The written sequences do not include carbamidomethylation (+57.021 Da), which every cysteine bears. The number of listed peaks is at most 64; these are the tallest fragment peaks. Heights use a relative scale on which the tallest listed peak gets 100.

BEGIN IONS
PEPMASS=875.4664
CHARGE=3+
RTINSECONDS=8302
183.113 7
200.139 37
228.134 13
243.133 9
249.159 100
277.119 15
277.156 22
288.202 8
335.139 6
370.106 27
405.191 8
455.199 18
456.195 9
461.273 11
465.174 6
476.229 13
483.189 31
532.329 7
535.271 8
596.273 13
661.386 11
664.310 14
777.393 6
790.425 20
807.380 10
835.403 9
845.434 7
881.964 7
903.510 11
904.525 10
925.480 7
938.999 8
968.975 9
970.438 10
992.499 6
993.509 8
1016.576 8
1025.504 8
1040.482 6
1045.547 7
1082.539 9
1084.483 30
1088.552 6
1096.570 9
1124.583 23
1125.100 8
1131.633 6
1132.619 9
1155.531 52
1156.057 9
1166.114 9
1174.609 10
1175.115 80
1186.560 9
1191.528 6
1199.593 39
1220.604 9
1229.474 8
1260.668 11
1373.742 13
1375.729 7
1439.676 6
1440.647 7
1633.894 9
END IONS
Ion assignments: 461.273 is y4, 661.386 is y6, 790.425 is y7, 903.510 is y8, 1131.633 is y10, 1260.668 is y11, 1373.742 is y12, 1174.609 is y21^2, 277.156 is b2, 992.499 is b9, 1082.539 is b19^2, 1166.114 is y21-NH3^2, 845.434 is b8-H2O, 249.159 is a2
Interpretation: YITGTDVLEMKLEDILESINSIK
Estimated probability: 0.90
Formula: C116H194N26O40S | Monoisotopic mass: 2623.3666 Da | Mass error: +4.1 ppm | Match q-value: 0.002

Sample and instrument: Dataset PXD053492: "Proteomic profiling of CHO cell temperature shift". Sample: Cricetulus griseus. Proteolysis was carried out with trypsin. Acquisition details: instrument Orbitrap Eclipse, fragmentation HCD.